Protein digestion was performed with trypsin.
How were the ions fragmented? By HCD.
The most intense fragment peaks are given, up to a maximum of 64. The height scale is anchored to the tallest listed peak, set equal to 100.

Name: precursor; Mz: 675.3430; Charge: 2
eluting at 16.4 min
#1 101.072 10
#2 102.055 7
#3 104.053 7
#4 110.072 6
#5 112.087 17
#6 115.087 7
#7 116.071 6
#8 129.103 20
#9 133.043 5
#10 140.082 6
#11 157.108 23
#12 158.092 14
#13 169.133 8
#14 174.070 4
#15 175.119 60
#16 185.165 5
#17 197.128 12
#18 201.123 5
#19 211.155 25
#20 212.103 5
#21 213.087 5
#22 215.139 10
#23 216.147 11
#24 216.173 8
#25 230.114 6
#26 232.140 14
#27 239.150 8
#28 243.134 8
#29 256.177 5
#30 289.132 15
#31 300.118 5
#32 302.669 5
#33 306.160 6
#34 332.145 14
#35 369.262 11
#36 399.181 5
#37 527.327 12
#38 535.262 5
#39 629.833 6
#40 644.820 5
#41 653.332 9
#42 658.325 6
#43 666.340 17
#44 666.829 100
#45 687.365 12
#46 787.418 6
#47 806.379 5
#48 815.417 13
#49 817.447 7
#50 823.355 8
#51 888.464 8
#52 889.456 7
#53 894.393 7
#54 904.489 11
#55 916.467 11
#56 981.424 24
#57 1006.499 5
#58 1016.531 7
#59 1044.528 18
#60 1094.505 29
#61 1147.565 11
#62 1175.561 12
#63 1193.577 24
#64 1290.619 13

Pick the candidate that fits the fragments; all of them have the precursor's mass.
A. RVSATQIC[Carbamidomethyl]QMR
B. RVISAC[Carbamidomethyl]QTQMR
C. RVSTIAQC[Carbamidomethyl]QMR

B
b and y ions matched to peaks: 8 for A, 16 for B and 8 for C.

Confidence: 0.99
Peak identities: 101.072 is imm. Q | 104.053 is imm. M | 112.087 is imm. R-NH3 | 133.043 is imm. C(cam) | 157.108 is y1-H2O | 158.092 is y1-NH3 | 175.119 is y1 | 201.123 is IS internal | 212.103 is QT-H2O internal | 230.114 is QT internal | 239.150 is b2-NH3 | 256.177 is b2 | 289.132 is y2-NH3 | 306.160 is y2 | 369.262 is b3 | 527.327 is b5 | 535.262 is y4 | 666.340 is precursor-H2O^2+ | 666.829 is precursor-NH3^2+ | 687.365 is b6 | 815.417 is b7 | 823.355 is y6 | 894.393 is y7 | 916.467 is b8 | 981.424 is y8 | 1016.531 is a9 | 1044.528 is b9 | 1094.505 is y9 | 1147.565 is a10 | 1175.561 is b10 | 1193.577 is y10